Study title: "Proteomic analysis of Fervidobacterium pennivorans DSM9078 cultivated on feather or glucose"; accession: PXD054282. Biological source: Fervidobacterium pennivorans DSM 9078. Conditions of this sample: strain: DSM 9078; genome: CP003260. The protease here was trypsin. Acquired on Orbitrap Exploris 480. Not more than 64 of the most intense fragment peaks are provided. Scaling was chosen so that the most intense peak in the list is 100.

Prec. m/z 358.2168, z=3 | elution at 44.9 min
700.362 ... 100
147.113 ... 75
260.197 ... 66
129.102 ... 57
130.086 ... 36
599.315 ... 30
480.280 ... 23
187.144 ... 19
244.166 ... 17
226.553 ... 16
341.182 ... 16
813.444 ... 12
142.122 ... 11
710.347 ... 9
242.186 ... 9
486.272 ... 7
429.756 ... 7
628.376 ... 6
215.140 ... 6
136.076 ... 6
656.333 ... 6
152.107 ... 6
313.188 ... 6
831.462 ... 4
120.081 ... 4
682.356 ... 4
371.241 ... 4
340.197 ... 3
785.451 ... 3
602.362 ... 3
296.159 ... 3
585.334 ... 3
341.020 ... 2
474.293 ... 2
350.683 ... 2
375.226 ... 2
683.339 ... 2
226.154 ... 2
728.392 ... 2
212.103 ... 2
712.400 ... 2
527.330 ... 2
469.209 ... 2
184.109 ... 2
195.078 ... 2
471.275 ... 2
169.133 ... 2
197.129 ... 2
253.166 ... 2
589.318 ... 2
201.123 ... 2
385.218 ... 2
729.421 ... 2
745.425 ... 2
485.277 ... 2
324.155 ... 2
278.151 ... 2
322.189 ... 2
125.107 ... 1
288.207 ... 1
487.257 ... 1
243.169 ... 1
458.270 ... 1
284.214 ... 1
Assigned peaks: y1 +K (147.113), y2 +L (260.197), y3 +D (375.226), y4 +V (474.293), y5 +D (589.318), y6 +R (745.425), y7²⁺ +I (429.756), y8²⁺ +T (480.280), b2 +LT (215.140), b7 (813.444), y1-H2O (129.102), y1-NH3 (130.086), y2-H2O (242.186), y2-NH3 (243.169), y6-NH3 (728.392), y8-H2O²⁺ (471.275), b2-H2O (197.129), a2 (187.144), a7 (785.451), int(TIR) (371.241), int(IRD) (385.218)
Plausible peptides:
* LTIRDVDLK [0.99]
Mods: none | Chemical formula: C47H85N13O15 | Calculated mass: 1071.6288 Da | Precursor mass error: -0.2 ppm | Explained intensity: 52% | Bond coverage: 8 of 8 | Protein: Phosphoglycerate kinase (pgk, H9UA74) | Residues: 4-12 | Species: Fervidobacterium pennivorans | Order not fixed by the main ion series: none